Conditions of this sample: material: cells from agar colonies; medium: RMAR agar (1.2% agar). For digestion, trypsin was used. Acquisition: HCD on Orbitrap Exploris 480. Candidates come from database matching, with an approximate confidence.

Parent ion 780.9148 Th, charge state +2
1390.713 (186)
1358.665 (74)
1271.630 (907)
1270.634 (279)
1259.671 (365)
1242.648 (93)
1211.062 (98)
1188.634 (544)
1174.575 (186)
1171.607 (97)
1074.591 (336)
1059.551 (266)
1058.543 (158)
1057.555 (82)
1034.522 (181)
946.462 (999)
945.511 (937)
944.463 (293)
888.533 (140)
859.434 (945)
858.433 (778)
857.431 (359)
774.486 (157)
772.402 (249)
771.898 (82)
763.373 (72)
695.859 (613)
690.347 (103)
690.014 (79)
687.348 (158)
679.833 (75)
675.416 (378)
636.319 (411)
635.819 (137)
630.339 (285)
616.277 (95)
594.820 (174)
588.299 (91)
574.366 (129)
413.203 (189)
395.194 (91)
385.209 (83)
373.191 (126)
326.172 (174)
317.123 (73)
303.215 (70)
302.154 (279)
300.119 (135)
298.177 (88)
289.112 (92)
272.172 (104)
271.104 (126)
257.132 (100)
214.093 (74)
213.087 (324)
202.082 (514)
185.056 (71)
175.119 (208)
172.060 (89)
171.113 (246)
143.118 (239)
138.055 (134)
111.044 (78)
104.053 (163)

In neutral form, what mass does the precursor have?
1559.815 Da, the result of (m/z minus 1.00728) times 2.

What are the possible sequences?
{"AVMANEGNVTSALKR": "99%"}

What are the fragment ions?
M immonium 104.053, a_2 143.118, b_2 171.113, y_1 175.119, b_3 302.154, y_2 303.215, b_4 373.191, y_5 574.366, y_11^2 594.820, b_6 616.277, y_12^2 630.339, y_6 675.416, y_13-NH3^2 687.348, y_13^2 695.859, parent-NH3^2 772.402, y_7 774.486, y_8 888.533, y_10-NH3 1057.555, y_10 1074.591, y_11-NH3 1171.607, y_11 1188.634, y_12-NH3 1242.648, y_12 1259.671, y_13 1390.713

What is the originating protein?
Carboxymuconolactone decarboxylase (Celly_1191, F0RG53, Cellulophaga lytica), residues 52 to 66.